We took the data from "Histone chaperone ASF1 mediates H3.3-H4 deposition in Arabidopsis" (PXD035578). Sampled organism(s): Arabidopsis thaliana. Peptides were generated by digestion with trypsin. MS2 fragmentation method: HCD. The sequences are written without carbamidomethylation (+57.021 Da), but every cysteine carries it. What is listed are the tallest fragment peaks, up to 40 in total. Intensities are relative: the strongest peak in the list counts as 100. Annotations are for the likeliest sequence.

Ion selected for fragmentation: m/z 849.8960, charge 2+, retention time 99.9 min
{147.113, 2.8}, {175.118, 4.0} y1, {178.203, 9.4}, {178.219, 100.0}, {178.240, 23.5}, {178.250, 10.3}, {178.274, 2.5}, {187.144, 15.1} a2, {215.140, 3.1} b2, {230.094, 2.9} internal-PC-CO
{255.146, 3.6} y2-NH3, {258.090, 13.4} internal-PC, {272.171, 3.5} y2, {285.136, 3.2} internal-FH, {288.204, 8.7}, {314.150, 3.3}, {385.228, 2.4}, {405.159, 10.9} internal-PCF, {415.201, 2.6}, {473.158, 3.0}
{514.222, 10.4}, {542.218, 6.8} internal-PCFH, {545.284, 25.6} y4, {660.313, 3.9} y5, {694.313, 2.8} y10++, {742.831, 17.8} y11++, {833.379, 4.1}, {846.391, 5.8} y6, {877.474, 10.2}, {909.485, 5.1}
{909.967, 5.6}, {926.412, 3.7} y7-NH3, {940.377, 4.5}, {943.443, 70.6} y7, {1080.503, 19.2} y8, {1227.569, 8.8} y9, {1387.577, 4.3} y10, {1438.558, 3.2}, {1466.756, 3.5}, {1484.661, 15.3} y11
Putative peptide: TLPCFHPWDWSPR 0.99
Modifications: only the fixed ones
Chemical formula: C80H107N21O19S
Mass error: +0.1 ppm
Intensity explained: 53%
Observed mass: 1697.777 Da
Order not shown by the fragments: T1-L2, W10-S11